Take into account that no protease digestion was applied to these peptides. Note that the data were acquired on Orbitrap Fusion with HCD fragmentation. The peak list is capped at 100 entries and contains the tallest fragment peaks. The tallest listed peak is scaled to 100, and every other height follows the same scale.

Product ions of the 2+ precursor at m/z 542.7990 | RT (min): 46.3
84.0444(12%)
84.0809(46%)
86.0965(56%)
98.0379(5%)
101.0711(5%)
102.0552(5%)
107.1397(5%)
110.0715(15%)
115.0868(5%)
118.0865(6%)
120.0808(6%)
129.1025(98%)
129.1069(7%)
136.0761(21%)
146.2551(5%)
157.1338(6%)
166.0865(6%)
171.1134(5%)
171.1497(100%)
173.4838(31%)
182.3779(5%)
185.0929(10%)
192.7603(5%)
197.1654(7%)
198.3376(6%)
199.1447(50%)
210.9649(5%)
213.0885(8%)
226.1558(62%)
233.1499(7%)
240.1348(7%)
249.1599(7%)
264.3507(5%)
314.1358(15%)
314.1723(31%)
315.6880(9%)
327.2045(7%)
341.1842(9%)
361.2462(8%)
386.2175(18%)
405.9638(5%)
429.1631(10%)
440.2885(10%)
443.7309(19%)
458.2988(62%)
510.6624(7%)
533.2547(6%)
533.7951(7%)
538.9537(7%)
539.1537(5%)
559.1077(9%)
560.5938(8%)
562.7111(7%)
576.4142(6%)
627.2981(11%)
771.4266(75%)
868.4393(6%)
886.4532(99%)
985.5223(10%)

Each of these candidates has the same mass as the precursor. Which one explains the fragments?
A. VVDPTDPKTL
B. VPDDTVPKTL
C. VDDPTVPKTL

Answer: A, VVDPTDPKTL. How many b and y ions does each candidate match? 11 for A, 5 for B and 5 for C.

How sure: confident
Annotated peaks: 233.1499: y2, 361.2462: y3, 458.2988: y4, 771.4266: y7, 386.2175: y7 2+, 886.4532: y8, 443.7309: y8 2+, 985.5223: y9, 199.1447: b2, 314.1723: b3, 627.2981: b6, 440.2885: y4-H2O, 868.4393: y8-H2O, 171.1497: a2, 533.7951: parent-H2O 2+, 185.0929: int DP-CO, 213.0885: int DP, 226.1558: int PK, 314.1358: int DPT, 327.2045: int PKT, 341.1842: int DPK, 429.1631: int DPTD, 84.0809: immonium K-NH3, 86.0965: immonium L/I